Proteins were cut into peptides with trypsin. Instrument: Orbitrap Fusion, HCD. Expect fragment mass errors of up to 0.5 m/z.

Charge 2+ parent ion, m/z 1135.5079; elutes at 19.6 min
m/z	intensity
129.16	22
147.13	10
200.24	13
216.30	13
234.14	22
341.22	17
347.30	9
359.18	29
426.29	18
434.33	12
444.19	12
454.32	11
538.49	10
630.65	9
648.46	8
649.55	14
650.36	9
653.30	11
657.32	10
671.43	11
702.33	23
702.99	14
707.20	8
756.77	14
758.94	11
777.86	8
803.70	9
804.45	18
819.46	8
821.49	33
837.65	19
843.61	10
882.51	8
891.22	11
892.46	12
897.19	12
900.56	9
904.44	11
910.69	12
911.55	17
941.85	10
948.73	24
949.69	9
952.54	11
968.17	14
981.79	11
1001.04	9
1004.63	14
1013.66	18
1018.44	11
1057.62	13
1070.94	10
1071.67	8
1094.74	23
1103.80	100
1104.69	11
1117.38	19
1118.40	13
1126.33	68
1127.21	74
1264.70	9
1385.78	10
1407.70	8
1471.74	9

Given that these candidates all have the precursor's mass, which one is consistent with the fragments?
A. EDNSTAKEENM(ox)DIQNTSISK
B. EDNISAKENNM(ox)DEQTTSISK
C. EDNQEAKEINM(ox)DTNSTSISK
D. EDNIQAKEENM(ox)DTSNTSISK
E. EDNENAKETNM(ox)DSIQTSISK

Choice D, EDNIQAKEENM(ox)DTSNTSISK. b and y ions matched in the spectrum: 12 for A, 11 for B, 12 for C, 14 for D and 10 for E.

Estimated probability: 0.99
Peak annotations:
129.16: y1-H2O
147.13: y1
216.30: y2-H2O
234.14: y2
341.22: b3-H2O
347.30: y3
359.18: b3
434.33: y4
444.19: a4
454.32: b4-H2O
649.55: y6
653.30: b6-H2O
671.43: b6
819.46: y8-H2O
837.65: y8
900.56: a8
911.55: b8-NH3
952.54: y9
1013.66: y18++
1057.62: b9
1126.33: p-H2O++
1471.74: y13